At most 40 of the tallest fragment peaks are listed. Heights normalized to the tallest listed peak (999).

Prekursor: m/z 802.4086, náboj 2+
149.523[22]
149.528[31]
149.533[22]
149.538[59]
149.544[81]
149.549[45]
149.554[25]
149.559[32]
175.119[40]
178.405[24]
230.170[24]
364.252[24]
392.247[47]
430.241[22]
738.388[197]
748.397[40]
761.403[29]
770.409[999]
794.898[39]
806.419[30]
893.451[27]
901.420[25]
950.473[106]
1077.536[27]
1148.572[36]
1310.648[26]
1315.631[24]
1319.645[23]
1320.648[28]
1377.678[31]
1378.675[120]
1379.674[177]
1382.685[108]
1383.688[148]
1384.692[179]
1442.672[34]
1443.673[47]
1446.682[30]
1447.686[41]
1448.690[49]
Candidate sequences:
1) [TMTpro]-SATM[Oxidation]SGVTTC[Carbamidomethyl]LR, 80%
Measured neutral mass: 1602.803 Da
Interpreted peaks: 175.12 is y1; 364.25 is a1; 392.25 is b1; 770.41 is prec-CH4SO^2; 806.42 is y7; 893.45 is y8; 1077.54 is y10-CH4SO; 1148.57 is y11-CH4SO

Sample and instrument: This sample is of Homo sapiens origin. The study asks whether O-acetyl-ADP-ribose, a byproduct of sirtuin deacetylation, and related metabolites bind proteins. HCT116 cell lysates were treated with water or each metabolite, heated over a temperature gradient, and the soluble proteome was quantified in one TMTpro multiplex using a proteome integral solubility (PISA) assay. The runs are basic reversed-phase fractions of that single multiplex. Conditions of this sample: strain: HCT116; material: cell lysate; extract: soluble fraction after 48-58 °C heat gradient; multiplexed treatments: water control, O-acetyl-ADP-ribose, ADP-ribose, nicotinamide, NAD, AMP (1 mM each). Digestion protease: trypsin. Tandem mass spectra were obtained on Orbitrap Fusion Lumos by means of HCD fragmentation.